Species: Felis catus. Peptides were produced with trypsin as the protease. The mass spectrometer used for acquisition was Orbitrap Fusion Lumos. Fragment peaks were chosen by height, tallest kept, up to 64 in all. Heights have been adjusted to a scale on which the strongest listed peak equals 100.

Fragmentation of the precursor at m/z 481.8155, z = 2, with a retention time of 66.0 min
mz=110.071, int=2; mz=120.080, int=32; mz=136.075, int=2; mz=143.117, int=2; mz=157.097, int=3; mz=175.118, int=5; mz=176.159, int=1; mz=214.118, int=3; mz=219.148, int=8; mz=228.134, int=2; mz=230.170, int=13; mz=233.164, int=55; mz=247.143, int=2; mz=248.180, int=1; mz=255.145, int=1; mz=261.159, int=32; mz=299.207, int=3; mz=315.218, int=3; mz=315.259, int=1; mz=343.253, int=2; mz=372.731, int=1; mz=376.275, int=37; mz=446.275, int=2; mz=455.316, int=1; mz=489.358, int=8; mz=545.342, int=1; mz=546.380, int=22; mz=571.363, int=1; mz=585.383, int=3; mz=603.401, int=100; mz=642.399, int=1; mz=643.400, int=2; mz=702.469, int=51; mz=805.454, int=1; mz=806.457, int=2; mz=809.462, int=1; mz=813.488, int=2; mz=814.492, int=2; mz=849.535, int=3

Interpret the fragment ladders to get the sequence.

The precursor appears at m/z 481.8155 with charge 2+; its neutral mass is 961.616 Da.

y series read C-terminus first; origin at water plus a proton (19.018):
y1 376.275: +357.257 = K(+229.16)
y2 489.358: +113.083 = L/I
y3 546.380: +57.022 = G
y4 603.401: +57.021 = G
y5 702.469: +99.068 = V
y6 849.535: +147.066 = F
From the final y ion to the whole peptide (MH+): 113.09 = L/I

Match: LFVGGIK(tmt), calculated mass 961.616 Da. The ladders do not distinguish L from I.

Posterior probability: 0.85
Alternatives: IFVGGIK(tmt) 0.15
What each peak is for the leading candidate: {"376.275": "y1", "489.358": "y2", "546.380": "y3", "603.401": "y4", "702.469": "y5", "849.535": "y6", "261.159": "b2", "233.164": "a2", "157.097": "internal VG", "214.118": "internal VGG", "219.148": "internal FV-CO", "228.134": "internal GGI", "247.143": "internal FV", "120.080": "F immonium", "230.170": "intact tag"}